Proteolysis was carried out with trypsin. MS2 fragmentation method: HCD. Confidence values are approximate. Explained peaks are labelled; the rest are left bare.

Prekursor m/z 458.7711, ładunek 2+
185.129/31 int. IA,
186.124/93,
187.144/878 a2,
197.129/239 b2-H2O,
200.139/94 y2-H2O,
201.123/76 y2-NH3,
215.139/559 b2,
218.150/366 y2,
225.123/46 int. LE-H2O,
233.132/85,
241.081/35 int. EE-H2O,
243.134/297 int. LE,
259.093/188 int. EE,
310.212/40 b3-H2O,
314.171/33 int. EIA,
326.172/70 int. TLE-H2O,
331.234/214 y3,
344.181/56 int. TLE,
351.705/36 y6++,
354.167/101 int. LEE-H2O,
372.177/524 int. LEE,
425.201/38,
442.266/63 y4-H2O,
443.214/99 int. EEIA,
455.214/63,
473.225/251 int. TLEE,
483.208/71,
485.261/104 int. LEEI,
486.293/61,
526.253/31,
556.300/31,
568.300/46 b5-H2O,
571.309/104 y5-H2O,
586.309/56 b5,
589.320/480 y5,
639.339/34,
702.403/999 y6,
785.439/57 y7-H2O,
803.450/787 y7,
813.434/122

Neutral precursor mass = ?
The m/z less the proton mass (1.00728), all multiplied by 2, is 915.528 Da.

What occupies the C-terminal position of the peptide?
It is lysine (K).

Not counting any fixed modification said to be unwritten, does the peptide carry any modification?
No modifications to list.

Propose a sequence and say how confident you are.
LTLEEIAK
Conf.: confident
Alternative assignments: none

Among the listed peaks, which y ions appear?
y2, y3, y5, y6 and y7.